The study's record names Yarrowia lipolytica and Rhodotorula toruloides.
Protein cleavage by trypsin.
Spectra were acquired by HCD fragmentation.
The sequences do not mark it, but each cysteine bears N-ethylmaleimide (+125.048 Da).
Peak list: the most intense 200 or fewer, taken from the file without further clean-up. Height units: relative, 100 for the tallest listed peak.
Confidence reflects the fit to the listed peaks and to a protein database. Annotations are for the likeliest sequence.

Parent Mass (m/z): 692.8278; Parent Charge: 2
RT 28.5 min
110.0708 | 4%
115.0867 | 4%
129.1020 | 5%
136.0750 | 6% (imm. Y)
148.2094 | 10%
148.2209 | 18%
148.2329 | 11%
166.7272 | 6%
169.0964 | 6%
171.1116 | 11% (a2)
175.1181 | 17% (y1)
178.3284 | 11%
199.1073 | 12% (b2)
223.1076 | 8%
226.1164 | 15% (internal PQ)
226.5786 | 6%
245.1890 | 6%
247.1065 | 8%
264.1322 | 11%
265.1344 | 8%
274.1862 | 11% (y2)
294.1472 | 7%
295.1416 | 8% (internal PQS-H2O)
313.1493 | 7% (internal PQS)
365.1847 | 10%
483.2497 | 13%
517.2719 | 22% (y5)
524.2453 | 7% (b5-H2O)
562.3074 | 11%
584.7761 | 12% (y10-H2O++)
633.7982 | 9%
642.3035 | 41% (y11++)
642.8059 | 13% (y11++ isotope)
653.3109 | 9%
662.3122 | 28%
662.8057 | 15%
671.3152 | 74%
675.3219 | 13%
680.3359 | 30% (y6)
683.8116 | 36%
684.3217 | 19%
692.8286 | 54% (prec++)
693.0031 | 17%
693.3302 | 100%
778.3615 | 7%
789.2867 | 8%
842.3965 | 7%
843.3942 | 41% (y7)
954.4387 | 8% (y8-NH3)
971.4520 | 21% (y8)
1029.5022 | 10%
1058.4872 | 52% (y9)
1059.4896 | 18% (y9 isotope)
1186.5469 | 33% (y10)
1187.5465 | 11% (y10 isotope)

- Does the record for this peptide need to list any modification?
  No, nothing to report.

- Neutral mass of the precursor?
  Mass (neutral) 1383.641 Da, computed as (m/z − 1.00728) × 2.

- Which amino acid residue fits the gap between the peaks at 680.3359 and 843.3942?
  Observed difference: 163.0583. Matching residue: tyrosine (Y). Residue mass: 163.0633.

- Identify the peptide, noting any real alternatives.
  - TPQSQYYGGEVR (prob. 99%)

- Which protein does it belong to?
  Cytochrome b-c1 complex subunit 2, mitochondrial (FGENESH: predicted gene_17.68, A0A0K3CP13, Rhodotorula toruloides), residues 236 to 247 (not unique: other genes encoding it, 3).